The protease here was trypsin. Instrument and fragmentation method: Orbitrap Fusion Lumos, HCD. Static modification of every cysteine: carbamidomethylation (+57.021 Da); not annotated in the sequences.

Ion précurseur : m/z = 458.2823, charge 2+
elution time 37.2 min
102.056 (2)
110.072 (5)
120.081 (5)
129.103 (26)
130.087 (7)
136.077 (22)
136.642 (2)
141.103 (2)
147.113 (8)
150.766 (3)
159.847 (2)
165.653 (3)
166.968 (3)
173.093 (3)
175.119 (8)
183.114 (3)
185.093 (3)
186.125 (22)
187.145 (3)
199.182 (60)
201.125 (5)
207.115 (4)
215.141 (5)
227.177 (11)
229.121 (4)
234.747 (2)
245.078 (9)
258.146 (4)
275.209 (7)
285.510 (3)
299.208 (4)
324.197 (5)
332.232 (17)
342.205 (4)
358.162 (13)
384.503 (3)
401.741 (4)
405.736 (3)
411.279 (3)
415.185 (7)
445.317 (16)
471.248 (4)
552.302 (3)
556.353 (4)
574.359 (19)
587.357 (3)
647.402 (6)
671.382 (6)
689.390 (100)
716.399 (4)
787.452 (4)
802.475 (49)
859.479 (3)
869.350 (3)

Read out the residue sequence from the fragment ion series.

The precursor has m/z 458.2823 and charge 2+, which gives a neutral mass of 914.550 Da.

y ions, from the C-terminus, starting at water plus a proton (19.018):
y1 147.113: +128.095 = K
y2 275.209: +128.096 = K
y3 332.232: +57.023 = G
y4 445.317: +113.085 = L/I
y5 574.359: +129.042 = E
y6 689.390: +115.031 = D
y7 802.475: +113.085 = L/I
From the final y ion to the full peptide (MH+): 113.08 = L/I

b ladder (N-terminus first), start = proton (1.007):
b2 227.177: +226.170 = a mass that would fit L/I + L/I
b3 342.205: +115.028 = D
b4 471.248: +129.043 = E

LLDELGKK matches; calculated mass 914.544 Da. Note that the steps do not separate L from I.

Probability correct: 99%
Explained peaks: 689.390: y6, 199.182: a2, 802.475: y7, 129.103: y1-H2O, 186.125: internal-GK, 574.359: y5, 332.232: y3, 445.317: y4, 358.162: internal-LDE, 227.177: b2, 245.078: internal-DE, 147.113: y1, 130.087: y1-NH3, 415.185: internal-DELG, 275.209: y2, 671.382: y6-H2O, 324.197: b3-H2O, 201.125: internal-LD-CO, 556.353: y5-H2O, 342.205: b3, 471.248: b4, 229.121: internal-LD, 299.208: internal-LGK, 401.741: y7(2+), 102.056: immonium E